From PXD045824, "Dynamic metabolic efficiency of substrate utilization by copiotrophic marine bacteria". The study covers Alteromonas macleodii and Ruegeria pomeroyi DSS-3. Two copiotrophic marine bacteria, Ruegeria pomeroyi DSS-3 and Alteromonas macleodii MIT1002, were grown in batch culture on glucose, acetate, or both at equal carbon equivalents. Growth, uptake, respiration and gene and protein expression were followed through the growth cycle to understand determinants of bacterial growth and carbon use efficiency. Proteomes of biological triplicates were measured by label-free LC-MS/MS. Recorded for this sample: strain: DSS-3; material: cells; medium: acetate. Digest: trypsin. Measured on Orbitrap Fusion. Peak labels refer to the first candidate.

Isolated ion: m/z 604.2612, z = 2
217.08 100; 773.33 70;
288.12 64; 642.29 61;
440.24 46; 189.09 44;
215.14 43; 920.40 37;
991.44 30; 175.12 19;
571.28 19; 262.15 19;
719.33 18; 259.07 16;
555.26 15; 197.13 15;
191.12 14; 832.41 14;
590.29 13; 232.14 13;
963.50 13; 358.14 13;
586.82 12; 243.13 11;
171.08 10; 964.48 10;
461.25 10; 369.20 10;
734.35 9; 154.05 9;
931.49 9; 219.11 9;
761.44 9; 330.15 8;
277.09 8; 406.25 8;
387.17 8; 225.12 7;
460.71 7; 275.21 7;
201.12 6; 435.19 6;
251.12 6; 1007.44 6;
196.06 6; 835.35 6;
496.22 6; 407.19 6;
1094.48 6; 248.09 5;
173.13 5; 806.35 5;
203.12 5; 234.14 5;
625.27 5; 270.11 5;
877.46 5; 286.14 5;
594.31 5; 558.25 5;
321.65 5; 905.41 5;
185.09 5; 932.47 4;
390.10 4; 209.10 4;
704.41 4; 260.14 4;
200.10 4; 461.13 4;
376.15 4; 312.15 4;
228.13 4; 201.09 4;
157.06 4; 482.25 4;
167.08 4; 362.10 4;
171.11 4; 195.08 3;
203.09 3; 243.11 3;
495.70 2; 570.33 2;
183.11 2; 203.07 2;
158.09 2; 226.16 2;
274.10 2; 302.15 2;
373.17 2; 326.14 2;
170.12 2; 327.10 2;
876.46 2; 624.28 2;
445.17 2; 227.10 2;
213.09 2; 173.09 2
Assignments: [(158.09, "y1-NH3"), (173.09, "int(EA-CO)"), (175.12, "y1"), (189.09, "a2"), (191.12, "int(AF-CO)"), (201.09, "int(EA)"), (203.07, "int(SD)"), (209.10, "int(AH)"), (217.08, "b2"), (219.11, "int(AF)"), (232.14, "y2"), (270.11, "b3-H2O"), (274.10, "int(SDA)"), (288.12, "b3"), (321.65, "y6²⁺"), (369.20, "y3"), (387.17, "y7²⁺"), (407.19, "a4"), (435.19, "b4"), (440.24, "y4"), (460.71, "y8²⁺"), (496.22, "y9²⁺"), (555.26, "y5"), (624.28, "y6-H2O"), (625.27, "y6-NH3"), (642.29, "y6"), (773.33, "y7"), (920.40, "y8"), (991.44, "y9")]
Putative peptide: SEAFMSDAHGR, 99%
Formula: C49H74N16O18S
Monoisotopic mass: 1206.5088 Da
Precursor mass error: -0.8 ppm
Protein's organism: Ruegeria pomeroyi
Stretches of unproven order: S1-E2
Likely also present: ELSDGGQIMKK [z=2] - b2 243.13, y2 275.21, y3 406.25, y6 704.41, y7 761.44, y8 876.46, y9 963.50